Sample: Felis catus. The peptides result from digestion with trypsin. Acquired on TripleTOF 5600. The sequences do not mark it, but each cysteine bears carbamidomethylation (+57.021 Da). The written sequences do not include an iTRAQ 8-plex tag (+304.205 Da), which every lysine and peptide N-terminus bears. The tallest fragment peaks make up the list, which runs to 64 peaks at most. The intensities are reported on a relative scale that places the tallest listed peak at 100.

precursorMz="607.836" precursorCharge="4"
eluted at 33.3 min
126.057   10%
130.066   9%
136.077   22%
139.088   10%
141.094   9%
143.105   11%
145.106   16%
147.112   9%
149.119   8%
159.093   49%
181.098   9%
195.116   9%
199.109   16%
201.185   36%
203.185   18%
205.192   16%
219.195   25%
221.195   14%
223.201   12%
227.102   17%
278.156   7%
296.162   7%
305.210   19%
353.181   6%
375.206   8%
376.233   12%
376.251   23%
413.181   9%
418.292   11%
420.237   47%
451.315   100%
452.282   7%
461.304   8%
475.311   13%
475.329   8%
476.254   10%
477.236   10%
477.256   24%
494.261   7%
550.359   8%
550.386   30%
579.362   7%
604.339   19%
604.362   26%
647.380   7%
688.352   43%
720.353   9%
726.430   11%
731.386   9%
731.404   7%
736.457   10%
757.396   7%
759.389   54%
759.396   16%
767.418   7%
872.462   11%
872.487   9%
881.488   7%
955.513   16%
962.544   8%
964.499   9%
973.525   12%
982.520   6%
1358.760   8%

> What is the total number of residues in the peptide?
It has 17 residues.

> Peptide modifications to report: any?
No modification to report.

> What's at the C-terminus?
Lysine, K.

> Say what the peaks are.
y1: 451.32
imm. W: 159.09
b1: 420.24
b4: 688.35
y2: 550.39
b2: 477.26
tag ion: 305.21
b7-18: 955.51
b5: 759.40
b7: 973.53
y3: 736.46
b6: 872.49
int PEW: 413.18
y5: 962.54
y9: 1358.76
int PPPTT: 494.26

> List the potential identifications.
DGPNALTPPPTTPEWVK
Probability: 0.99

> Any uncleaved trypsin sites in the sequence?
None present.

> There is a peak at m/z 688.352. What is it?
The peak at m/z 688.352 is the ion b4, which here means the first 4 residues (DGPN), charge 1+.

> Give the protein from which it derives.
Sodium/potassium-transporting ATPase subunit alpha (ATP1A1, A0ABI8A2Q4), residues 105 to 121 (other genes whose proteins hold it: 2).